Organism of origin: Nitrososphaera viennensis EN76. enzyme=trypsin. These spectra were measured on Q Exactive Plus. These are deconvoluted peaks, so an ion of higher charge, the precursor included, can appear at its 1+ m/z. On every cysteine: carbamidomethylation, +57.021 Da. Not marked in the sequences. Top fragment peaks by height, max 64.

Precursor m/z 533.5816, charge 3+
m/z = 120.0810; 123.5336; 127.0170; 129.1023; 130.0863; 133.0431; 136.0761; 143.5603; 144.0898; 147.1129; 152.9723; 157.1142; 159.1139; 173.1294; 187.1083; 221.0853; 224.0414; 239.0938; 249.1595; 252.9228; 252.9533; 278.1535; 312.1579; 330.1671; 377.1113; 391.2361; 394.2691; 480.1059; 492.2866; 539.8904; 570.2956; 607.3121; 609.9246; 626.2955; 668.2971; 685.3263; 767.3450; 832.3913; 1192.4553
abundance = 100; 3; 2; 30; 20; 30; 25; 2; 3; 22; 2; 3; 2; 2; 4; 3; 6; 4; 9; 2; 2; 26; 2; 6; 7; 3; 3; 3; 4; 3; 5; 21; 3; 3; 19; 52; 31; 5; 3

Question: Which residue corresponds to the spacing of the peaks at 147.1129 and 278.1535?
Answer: The difference is 131.0406, which corresponds to methionine (M), residue mass 131.0405.

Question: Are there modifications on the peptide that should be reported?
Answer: Nope.

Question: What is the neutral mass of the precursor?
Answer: 1597.723 Da; that is (m/z − 1.00728) times 3.

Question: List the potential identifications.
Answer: NGRIEDFCDTLMK
Probability correct: 99%
Lower-ranked matches: -

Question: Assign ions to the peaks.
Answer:
120.0810: immonium F
129.1023: y1-H2O
130.0863: y1-NH3
133.0431: immonium C(cam)
147.1129: y1
278.1535: y2
312.1579: int(DTL-H2O)
330.1671: int(DTL)
377.1113: int(CDT)
391.2361: y3
492.2866: y4
570.2956: b5
607.3121: y5
668.2971: b6-NH3
685.3263: b6
767.3450: y6
832.3913: b7

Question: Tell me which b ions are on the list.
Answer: b5, b6 and b7.